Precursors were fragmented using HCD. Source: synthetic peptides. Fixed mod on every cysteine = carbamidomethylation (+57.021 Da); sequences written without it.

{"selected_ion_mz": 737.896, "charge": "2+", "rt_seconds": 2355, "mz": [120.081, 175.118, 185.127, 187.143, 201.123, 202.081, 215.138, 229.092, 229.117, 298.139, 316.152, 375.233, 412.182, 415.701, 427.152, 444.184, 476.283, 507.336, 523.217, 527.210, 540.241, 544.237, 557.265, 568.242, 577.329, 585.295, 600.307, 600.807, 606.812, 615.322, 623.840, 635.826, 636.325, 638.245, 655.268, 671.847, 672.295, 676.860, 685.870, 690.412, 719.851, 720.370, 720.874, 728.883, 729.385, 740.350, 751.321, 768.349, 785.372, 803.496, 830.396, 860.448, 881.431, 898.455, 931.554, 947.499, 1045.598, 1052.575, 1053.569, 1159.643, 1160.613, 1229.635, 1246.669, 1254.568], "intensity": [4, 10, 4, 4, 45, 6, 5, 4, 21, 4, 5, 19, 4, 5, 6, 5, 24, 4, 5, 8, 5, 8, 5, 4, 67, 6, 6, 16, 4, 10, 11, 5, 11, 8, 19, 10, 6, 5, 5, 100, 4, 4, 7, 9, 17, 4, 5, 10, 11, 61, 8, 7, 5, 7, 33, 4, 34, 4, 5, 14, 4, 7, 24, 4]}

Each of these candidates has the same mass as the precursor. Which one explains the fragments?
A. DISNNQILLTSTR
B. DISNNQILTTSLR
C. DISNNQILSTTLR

Answer: B

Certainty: secure, 99%
Interpreted peaks:
175.118	y_1
375.233	y_3
476.283	y_4
577.329	y_5
690.412	y_6
803.496	y_7
931.554	y_8
1045.598	y_9
1159.643	y_10
1246.669	y_11
623.840	y_11(2+)
229.117	b_2
316.152	b_3
544.237	b_5
672.295	b_6
785.372	b_7
898.455	b_8
1229.635	y_11-NH3
615.322	y_11-NH3(2+)
298.139	b_3-H2O
412.182	b_4-H2O
527.210	b_5-NH3
655.268	b_6-NH3
768.349	b_7-NH3
881.431	b_8-NH3
201.123	a_2
728.883	precursor-H2O(2+)
729.385	precursor-NH3(2+)
187.143	int LT-CO
202.081	int SN
215.138	int LT
229.092	int NN
444.184	int SNNQ